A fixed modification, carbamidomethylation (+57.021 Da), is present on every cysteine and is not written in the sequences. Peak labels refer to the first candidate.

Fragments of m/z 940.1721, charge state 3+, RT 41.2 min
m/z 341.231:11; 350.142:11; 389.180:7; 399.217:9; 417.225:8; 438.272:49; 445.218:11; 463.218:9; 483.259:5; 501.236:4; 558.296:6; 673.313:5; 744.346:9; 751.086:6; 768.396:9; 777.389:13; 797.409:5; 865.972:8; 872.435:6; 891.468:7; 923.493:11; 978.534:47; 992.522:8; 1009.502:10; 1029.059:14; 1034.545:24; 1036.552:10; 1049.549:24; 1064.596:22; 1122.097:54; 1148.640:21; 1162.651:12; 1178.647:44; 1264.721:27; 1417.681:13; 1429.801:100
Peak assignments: 438.272 y4, 768.396 y8, 978.534 y10 +PI, 1049.549 y11 +A, 1162.651 y12 +I, 1429.801 y15 +PGL, 1029.059 y21++, 1064.596 y22++ +A, 1122.097 y23++ +D, 1178.647 y24++ +I, 350.142 b3 +EYG, 463.218 b4 +L, 558.296 b5-H2O, 673.313 b6-H2O, 744.346 b7-H2O
Top hit: EYGLIDAVIDDGKPGLIAPIGDGTPPPK (confidence 0.90)
Cleavages seen: 11 of 27
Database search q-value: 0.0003
Precursor neutral mass: 2817.494 Da
Residues whose order the peaks leave open: E1-G3, V8-K13, P14-L16, P19-I20, G21-T24, P25-K28

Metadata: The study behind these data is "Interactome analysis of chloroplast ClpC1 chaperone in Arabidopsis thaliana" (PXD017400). This one is from Arabidopsis thaliana. Experimental condition: material: rosette leaf, StrepTactin affinity eluate. Enzymatic digestion was performed using trypsin. Spectrometer: Q Exactive.